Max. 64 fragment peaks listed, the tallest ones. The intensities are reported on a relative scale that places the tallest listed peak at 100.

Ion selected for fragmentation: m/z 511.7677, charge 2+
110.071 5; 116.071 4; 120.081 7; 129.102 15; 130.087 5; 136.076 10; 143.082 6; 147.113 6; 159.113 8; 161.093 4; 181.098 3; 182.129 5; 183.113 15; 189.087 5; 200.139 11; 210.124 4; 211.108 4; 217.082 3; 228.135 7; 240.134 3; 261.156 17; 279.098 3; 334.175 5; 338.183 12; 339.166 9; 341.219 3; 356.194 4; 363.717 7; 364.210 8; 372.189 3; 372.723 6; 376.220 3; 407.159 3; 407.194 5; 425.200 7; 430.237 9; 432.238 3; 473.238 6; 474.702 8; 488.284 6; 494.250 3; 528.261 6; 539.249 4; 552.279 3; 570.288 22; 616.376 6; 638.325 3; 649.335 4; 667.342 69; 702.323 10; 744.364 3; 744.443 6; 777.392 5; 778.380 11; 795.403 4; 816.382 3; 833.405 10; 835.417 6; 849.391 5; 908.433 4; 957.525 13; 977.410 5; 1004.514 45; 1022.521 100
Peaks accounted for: y1 = 147.11 | y2 = 261.16 | y4 = 473.24 | y5 = 570.29 | y6 = 667.34 | y6^2 = 334.18 | y7 = 795.40 | b2 = 228.14 | b3 = 356.19 | y1-H2O = 129.10 | y1-NH3 = 130.09 | y5-H2O = 552.28 | y6-H2O = 649.34 | y7-H2O = 777.39 | y7-NH3 = 778.38 | b2-H2O = 210.12 | b2-NH3 = 211.11 | b3-H2O = 338.18 | b3-NH3 = 339.17 | b7-H2O = 744.36 | a2 = 200.14 | internal-PPPD = 407.19
Top candidate: QVQPPPDNK [firm]
Chemical formula: C44H71N13O15; Error: +1.6 ppm; Bond coverage: 6 of 8; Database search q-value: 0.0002; Protein: Integrator complex subunit 8 (INTS8, Q75QN2); Residues: 68-76; Observed mass: 1021.521 Da

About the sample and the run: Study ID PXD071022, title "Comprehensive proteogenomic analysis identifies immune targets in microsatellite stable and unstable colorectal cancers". The biological material was derived from Homo sapiens. Sample conditions: material: primary tumor tissue (colon); clinical group: colorectal adenocarcinoma; extract: HLA class I peptides (W6/32 immunoprecipitation). Was there a digestion step? No, the peptides were measured without protease treatment. These spectra were measured on Orbitrap Ascend.